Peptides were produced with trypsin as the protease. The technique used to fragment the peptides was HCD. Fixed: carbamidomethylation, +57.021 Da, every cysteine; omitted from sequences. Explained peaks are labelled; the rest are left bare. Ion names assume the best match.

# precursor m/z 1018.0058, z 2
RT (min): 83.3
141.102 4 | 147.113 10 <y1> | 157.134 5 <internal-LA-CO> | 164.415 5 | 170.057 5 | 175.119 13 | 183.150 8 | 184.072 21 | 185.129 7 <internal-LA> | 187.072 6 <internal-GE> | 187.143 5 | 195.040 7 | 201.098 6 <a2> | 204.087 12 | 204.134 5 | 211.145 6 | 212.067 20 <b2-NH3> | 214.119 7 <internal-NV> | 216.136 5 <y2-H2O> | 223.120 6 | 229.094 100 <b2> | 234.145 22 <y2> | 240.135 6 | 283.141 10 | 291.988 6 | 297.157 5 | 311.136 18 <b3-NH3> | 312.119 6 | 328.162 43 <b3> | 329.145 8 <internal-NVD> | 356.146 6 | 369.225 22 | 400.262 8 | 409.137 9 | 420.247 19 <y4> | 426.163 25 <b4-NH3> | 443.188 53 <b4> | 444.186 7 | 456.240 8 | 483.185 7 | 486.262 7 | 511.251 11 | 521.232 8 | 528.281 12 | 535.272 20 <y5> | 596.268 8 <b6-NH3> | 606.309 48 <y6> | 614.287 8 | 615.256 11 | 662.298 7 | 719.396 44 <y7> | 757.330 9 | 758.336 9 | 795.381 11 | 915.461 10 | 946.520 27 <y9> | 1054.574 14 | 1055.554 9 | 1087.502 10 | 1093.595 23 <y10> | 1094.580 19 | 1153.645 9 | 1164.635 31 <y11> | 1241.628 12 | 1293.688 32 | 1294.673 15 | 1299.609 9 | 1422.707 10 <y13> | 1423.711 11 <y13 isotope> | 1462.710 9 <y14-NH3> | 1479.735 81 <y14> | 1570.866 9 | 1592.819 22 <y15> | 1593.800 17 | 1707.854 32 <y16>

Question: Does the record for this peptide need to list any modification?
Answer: No modifications to list.

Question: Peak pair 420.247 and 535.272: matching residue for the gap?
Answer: Spacing 115.025 -> aspartate (D), residue mass 115.027.

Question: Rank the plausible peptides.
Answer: NNVDLGEEAFNILADSVSK (prob. 0.99)